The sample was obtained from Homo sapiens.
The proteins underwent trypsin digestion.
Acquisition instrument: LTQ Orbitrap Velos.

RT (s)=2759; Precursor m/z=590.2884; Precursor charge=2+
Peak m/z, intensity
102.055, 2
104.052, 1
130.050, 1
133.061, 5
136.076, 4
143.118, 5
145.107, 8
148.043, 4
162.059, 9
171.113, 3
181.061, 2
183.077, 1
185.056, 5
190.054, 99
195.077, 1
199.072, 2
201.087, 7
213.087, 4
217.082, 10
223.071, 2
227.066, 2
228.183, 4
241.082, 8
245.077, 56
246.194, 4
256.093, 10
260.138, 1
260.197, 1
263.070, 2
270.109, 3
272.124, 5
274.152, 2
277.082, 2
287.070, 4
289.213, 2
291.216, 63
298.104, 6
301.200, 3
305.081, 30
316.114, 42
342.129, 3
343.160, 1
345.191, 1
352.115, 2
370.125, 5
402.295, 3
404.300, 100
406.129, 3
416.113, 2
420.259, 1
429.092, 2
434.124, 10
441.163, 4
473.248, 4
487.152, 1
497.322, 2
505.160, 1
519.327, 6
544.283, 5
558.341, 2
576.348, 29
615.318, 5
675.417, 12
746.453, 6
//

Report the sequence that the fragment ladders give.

The precursor ion at m/z 590.2884 carries charge 2+, so its neutral mass is 1178.562 Da.

From a start of water plus a proton (19.018), the y ions read from the C-terminal end:
y1 291.216: +272.198 = K(+144.10)
y2 404.300: +113.084 = L/I
y3 519.327: +115.027 = D
y4 576.348: +57.021 = G
y5 675.417: +99.069 = V
y6 746.453: +71.036 = A
What is left from the last y ion to MH+: 433.12 = an unresolved gap

b series, reading in from the N-terminus, initial value a proton (1.007):
b1 190.054: +189.047 = M(+15.99) with the terminal +42.01
b2 305.081: +115.027 = D
b3 434.124: +129.043 = E
b4 505.160: +71.036 = A

Peptide matched to the spectrum: [+42.0106]-M[+15.9949]DEAVGDLK[+144.1021], computed mass 1178.561 Da. The masses do not tell L from I, so that choice is not read from the ladders.

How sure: 0.99
Assigned peaks:
m/z 291.22: y1
m/z 404.30: y2
m/z 519.33: y3
m/z 576.35: y4
m/z 675.42: y5
m/z 746.45: y6
m/z 190.05: b1
m/z 305.08: b2
m/z 434.12: b3
m/z 505.16: b4
m/z 558.34: y4-H2O
m/z 241.08: b2-CH4SO
m/z 287.07: b2-H2O
m/z 370.13: b3-CH4SO
m/z 416.11: b3-H2O
m/z 441.16: b4-CH4SO
m/z 487.15: b4-H2O
m/z 162.06: a1
m/z 277.08: a2
m/z 406.13: a3
m/z 143.12: internal AV-CO
m/z 171.11: internal AV
m/z 183.08: internal EA-H2O
m/z 201.09: internal EA
m/z 217.08: internal DE-CO
m/z 227.07: internal DE-H2O
m/z 245.08: internal DE
m/z 272.12: internal VGD
m/z 298.10: internal DEA-H2O
m/z 316.11: internal DEA
m/z 343.16: internal AVGD
m/z 102.06: imm E
m/z 104.05: imm M